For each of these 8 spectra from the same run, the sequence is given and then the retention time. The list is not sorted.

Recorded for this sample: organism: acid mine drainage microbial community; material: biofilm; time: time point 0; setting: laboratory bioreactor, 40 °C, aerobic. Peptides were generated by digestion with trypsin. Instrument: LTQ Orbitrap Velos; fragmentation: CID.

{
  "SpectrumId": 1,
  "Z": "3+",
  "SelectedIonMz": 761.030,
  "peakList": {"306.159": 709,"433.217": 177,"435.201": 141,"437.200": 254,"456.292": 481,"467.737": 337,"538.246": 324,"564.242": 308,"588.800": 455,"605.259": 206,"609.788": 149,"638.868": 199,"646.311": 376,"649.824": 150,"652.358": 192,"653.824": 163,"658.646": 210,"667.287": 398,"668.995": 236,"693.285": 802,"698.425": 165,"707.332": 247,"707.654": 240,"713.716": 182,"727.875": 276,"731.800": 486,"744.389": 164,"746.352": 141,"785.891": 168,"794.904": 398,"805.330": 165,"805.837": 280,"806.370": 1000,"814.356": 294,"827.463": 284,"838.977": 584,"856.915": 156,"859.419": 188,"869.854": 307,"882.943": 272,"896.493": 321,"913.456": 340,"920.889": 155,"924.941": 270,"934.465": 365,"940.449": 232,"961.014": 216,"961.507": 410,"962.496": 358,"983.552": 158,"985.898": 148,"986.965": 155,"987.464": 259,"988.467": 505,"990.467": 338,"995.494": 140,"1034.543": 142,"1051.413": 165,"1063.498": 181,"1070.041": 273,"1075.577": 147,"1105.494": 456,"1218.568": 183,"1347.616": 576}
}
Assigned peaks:
y(2) 306.159
b(3) 433.217
y(3) 435.201
y(7)(2+) 467.737
y(4) 564.242
y(9)(2+) 588.800
b(10)(2+) 609.788
y(10)(2+) 646.311
y(16)(3+) 668.995
y(5) 693.285
b(6)-H2O 746.352
b(13)-H2O(2+) 785.891
b(13)(2+) 794.904
y(6) 806.370
b(14)(2+) 859.419
y(15)(2+) 924.941
y(7) 934.465
b(16)(2+) 988.467
b(8) 990.467
y(8) 1063.498
b(9) 1105.494
b(10) 1218.568
b(11) 1347.616
Peptide: FERPFSPEDLEKIEEEMR, 99%
Elution time: 86.0 minutes

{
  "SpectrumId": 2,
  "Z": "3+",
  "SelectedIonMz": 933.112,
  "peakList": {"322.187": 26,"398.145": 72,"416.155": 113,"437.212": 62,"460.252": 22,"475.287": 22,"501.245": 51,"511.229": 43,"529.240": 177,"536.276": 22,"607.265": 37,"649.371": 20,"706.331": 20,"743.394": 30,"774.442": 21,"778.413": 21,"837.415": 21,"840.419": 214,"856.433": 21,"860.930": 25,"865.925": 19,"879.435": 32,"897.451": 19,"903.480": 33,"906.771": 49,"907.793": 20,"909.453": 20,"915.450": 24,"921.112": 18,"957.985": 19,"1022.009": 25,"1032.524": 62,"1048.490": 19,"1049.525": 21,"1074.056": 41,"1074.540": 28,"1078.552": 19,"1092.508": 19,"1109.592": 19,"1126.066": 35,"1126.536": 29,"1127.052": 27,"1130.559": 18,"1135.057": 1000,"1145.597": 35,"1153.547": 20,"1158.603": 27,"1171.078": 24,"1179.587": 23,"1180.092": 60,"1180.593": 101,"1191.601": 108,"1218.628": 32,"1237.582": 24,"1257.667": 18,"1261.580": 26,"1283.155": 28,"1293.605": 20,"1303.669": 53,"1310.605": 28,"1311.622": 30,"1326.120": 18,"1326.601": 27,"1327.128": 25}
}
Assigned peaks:
b(3)-H2O 398.145
b(3) 416.155
y(4) 475.287
a(4) 501.245
b(4)-H2O 511.229
b(4) 529.240
y(7) 774.442
y(15)-NH3(2+) 840.419
y(8) 903.480
y(17)(2+) 957.985
y(18)(2+) 1022.009
y(9) 1032.524
y(20)-H2O(2+) 1126.066
y(20)-NH3(2+) 1126.536
y(20)(2+) 1135.057
y(10) 1145.597
y(21)(2+) 1191.601
b(22)(2+) 1261.580
y(12) 1303.669
b(23)(2+) 1326.120
Peptide: YDHLPEQAFYMVGTIEEAVEKAEK, 99%
Elution time: 113.2 minutes

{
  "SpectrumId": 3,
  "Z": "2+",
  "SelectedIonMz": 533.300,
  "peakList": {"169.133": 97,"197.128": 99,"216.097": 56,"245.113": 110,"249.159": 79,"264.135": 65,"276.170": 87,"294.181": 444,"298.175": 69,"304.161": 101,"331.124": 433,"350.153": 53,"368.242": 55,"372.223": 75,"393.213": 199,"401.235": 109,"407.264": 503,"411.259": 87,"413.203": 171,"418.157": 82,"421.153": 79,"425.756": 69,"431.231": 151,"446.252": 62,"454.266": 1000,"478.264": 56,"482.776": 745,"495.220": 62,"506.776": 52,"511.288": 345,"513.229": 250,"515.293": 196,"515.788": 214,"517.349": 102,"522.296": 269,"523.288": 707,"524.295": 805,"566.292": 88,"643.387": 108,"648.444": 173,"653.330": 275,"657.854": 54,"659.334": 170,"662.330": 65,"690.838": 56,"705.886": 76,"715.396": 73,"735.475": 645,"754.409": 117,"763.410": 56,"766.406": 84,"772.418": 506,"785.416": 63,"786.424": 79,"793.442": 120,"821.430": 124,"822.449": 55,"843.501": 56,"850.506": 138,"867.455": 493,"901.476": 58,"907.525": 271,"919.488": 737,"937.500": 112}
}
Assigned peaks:
b(3) 216.097
y(2)-H2O 276.170
y(2) 294.181
b(4) 331.124
y(6)(2+) 368.242
y(3) 407.264
b(5) 418.157
y(7)(2+) 425.756
y(8)(2+) 454.266
y(9)(2+) 482.776
b(6)-H2O 513.229
y(4)-H2O 517.349
precursor-H2O(2+) 524.295
y(5) 648.444
b(7) 659.334
y(6) 735.475
b(8)-H2O 754.409
b(8) 772.418
y(7) 850.506
b(9)-H2O 901.476
y(8) 907.525
b(9) 919.488
Peptide: TGGDSLKLFK, 99%
Elution time: 56.6 minutes

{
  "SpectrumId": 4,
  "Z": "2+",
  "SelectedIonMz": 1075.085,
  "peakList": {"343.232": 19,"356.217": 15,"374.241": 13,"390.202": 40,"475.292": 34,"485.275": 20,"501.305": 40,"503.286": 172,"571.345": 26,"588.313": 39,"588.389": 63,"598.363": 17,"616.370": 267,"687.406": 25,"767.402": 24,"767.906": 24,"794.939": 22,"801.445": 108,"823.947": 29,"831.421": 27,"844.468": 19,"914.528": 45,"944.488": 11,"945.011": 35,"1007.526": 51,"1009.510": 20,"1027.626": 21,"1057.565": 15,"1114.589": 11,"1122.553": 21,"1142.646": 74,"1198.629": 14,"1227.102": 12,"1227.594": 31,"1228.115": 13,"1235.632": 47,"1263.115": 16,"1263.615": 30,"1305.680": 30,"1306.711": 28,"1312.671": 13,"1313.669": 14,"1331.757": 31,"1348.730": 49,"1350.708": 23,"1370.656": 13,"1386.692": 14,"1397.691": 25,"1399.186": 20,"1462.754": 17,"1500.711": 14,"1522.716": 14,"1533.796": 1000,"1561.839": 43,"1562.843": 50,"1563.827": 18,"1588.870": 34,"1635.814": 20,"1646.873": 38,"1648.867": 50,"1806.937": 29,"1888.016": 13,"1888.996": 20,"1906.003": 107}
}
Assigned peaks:
y(3) 343.232
internal LEI 356.217
b(3) 374.241
internal FLE 390.202
a(4) 475.292
b(4)-H2O 485.275
y(5) 501.305
b(4) 503.286
b(5)-H2O 598.363
b(5) 616.370
y(7) 687.406
y(14)(2+) 767.402
y(14)(2+)+i 767.906
y(8) 801.445
y(15)(2+) 823.947
b(7) 844.468
y(9) 914.528
y(17)(2+) 945.011
b(8) 1007.526
y(10) 1027.626
b(9) 1122.553
y(11) 1142.646
b(10) 1235.632
y(12) 1305.680
b(11) 1348.730
b(12) 1462.754
y(14) 1533.796
b(13) 1561.839
b(13)+i 1562.843
y(15) 1646.873
b(14) 1648.867
b(16) 1806.937
b(17)-H2O 1888.016
y(17) 1888.996
b(17) 1906.003
Peptide: IFLEIPMYDILNVSSAVPK, 99%
Elution time: 113.5 minutes

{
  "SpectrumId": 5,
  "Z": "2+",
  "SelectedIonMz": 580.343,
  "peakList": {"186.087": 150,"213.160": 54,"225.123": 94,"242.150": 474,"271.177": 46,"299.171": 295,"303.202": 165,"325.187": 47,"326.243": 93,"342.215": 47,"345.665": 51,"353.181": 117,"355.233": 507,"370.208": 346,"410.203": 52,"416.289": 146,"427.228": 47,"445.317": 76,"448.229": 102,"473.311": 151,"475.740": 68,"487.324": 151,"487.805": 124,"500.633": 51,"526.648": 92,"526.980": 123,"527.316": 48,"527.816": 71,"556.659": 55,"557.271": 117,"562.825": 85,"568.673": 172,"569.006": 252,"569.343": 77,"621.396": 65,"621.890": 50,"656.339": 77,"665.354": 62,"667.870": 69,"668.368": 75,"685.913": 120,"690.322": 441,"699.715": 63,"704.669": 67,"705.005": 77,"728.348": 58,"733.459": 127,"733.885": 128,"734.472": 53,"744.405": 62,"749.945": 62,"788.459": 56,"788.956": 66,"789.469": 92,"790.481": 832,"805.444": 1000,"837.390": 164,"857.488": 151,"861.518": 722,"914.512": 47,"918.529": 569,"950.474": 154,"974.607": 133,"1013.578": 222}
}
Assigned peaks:
b(2) 186.087
internal IAG 242.150
a(3) 271.177
b(3) 299.171
y(3) 303.202
a(4) 342.215
b(4)-NH3 353.181
b(4) 370.208
b(5)-NH3 410.203
y(4) 416.289
b(5) 427.228
y(5) 487.324
y(10)(2+) 487.805
b(6)-NH3 557.271
b(7)-NH3 656.339
y(7) 733.459
b(8) 744.405
y(8) 790.481
b(9) 857.488
y(9) 861.518
b(10) 914.512
y(10) 974.607
b(11) 1013.578
Peptide: ANIAGFVALGVK, 99%
Elution time: 77.6 minutes

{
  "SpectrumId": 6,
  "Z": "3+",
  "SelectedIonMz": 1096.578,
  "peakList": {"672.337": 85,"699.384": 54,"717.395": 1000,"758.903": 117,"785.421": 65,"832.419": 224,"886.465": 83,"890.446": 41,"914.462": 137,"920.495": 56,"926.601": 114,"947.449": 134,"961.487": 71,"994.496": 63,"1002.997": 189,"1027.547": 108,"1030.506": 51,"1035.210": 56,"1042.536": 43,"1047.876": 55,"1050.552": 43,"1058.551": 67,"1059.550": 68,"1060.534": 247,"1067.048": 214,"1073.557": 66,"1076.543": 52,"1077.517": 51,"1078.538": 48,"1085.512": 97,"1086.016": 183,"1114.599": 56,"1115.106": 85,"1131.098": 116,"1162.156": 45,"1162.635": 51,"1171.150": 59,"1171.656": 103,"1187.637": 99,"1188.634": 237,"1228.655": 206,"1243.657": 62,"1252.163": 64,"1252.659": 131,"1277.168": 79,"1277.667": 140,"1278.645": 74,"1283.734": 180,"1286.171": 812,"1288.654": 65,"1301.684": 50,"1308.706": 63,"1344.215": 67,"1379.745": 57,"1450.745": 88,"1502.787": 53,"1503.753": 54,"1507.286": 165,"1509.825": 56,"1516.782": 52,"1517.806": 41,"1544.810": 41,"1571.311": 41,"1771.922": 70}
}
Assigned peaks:
b(7) 672.337
y(6)-H2O 699.384
y(6) 717.395
y(13)(2+) 758.903
b(8) 785.421
y(7) 832.419
b(16)(2+) 886.465
b(9) 914.462
y(8) 947.449
y(17)-NH3(2+) 994.496
y(17)(2+) 1002.997
b(10) 1027.547
y(27)(3+) 1035.210
b(19)(2+) 1050.552
y(9) 1060.534
y(18)(2+) 1067.048
b(20)(2+) 1114.599
b(20)(2+)+i 1115.106
y(19)(2+) 1131.098
b(21)-NH3(2+) 1162.635
b(21)(2+) 1171.150
b(21)(2+)+i 1171.656
y(20)(2+) 1187.637
y(10) 1188.634
b(22)(2+) 1228.655
y(21)-NH3(2+) 1243.657
y(21)(2+) 1252.163
y(21)(2+)+i 1252.659
b(23)-H2O(2+) 1277.168
b(23)-NH3(2+) 1277.667
b(12) 1283.734
b(23)(2+) 1286.171
y(22)(2+) 1308.706
y(23)(2+) 1344.215
y(24)(2+) 1379.745
b(26)(2+) 1450.745
b(27)(2+) 1507.286
b(14) 1509.825
b(28)(2+) 1571.311
b(16) 1771.922
Peptide: IAVMDAALEIKKPEFDTNLKIDDPTMIQK, 99%
Elution time: 82.2 minutes

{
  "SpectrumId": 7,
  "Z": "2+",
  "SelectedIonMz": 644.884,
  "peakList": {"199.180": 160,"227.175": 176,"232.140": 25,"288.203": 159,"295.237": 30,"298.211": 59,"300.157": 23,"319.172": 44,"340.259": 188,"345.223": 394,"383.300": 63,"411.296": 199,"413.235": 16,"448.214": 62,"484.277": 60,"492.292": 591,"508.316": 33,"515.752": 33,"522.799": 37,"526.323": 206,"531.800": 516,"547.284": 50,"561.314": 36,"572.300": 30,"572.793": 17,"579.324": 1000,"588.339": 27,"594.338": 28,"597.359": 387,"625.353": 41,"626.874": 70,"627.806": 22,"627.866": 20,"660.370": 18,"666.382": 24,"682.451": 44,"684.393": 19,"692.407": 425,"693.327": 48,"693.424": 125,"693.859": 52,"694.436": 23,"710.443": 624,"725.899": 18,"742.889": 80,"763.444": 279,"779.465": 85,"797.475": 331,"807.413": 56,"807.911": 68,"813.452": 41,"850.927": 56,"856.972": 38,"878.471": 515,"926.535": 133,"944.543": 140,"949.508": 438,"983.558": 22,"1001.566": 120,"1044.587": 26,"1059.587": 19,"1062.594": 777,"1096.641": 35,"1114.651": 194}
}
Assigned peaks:
a(2) 199.180
b(2) 227.175
y(2) 288.203
internal ILA 298.211
internal LAD 300.157
b(3) 340.259
y(3) 345.223
a(4) 383.300
b(4) 411.296
y(4) 492.292
b(5)-H2O 508.316
y(10)-H2O(2+) 522.799
b(5) 526.323
y(10)(2+) 531.800
y(5)-H2O 561.314
y(5) 579.324
y(11)(2+) 588.339
b(6) 597.359
a(7) 682.451
y(6) 692.407
b(7) 710.443
y(7) 763.444
b(8)-H2O 779.465
b(8) 797.475
y(8) 878.471
b(9)-H2O 926.535
b(9) 944.543
y(9) 949.508
b(10)-H2O 983.558
b(10) 1001.566
y(10)-H2O 1044.587
y(10) 1062.594
b(11)-H2O 1096.641
b(11) 1114.651
Peptide: LILADALSFGIR, 99%
Elution time: 98.8 minutes

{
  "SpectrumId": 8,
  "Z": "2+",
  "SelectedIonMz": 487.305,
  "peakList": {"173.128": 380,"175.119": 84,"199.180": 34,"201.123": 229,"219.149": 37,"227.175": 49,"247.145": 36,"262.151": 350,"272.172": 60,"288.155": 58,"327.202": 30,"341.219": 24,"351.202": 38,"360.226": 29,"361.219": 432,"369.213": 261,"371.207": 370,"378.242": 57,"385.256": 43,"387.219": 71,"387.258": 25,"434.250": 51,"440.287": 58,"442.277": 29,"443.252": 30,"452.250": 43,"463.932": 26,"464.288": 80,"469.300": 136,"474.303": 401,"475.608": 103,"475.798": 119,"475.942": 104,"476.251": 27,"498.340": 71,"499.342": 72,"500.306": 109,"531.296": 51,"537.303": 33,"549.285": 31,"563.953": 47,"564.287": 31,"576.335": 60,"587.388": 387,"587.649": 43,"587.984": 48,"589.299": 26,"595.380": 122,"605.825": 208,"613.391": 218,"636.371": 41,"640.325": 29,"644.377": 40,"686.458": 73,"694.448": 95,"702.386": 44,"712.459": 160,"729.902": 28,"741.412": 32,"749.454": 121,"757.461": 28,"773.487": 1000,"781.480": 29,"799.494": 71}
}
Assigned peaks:
a(2) 173.128
y(1) 175.119
internal LL-CO 199.180
b(2) 201.123
internal LL 227.175
y(2) 262.151
b(3) 288.155
y(3) 361.219
b(4)-H2O 369.213
y(7)-H2O(2+) 378.242
y(4) 474.303
b(5) 500.306
y(5) 587.388
b(6)-H2O 595.380
b(6) 613.391
y(6) 686.458
b(7)-H2O 694.448
b(7) 712.459
y(7) 773.487
b(8)-H2O 781.480
b(8) 799.494
Peptide: SISVLLVSR, 99%
Elution time: 67.9 minutes